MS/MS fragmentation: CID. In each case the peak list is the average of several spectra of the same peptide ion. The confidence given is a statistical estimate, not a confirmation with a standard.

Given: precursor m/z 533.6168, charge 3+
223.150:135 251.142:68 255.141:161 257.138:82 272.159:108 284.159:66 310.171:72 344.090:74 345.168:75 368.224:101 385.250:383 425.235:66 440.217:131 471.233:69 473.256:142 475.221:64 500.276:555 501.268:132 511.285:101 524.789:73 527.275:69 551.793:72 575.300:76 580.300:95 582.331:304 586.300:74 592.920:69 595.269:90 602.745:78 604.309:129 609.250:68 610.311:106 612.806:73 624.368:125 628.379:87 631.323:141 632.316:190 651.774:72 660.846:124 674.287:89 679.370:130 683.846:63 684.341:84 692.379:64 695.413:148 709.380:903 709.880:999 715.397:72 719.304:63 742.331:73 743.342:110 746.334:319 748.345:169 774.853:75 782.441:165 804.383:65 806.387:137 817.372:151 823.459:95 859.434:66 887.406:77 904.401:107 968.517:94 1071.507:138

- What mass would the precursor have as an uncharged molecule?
  1597.829 Da. Working: subtract the proton mass 1.00728 from the m/z, then multiply by 3.

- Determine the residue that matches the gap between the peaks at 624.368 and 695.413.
  The two peaks differ by 71.045; this matches alanine (A), residue mass 71.037.

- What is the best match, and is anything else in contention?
  1. LIFHLASADMDLPR [99%]

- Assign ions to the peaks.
  272.159 = y2, 385.250 = y3, 500.276 = y4, 631.323 = y5, 746.334 = y6, 817.372 = y7, 904.401 = y8, 511.285 = b4, 624.368 = b5, 695.413 = b6, 782.441 = b7, 968.517 = b9, 255.141 = y2-NH3, 368.224 = y3-NH3, 1071.507 = y10-NH3

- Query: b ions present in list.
  b4, b5, b6, b7 and b9.

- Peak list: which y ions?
  y2, y3, y4, y5, y6, y7 and y8.

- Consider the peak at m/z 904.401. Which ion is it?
  m/z 904.401, ion y8, the last 8 residues (SADMDLPR), charge 1+.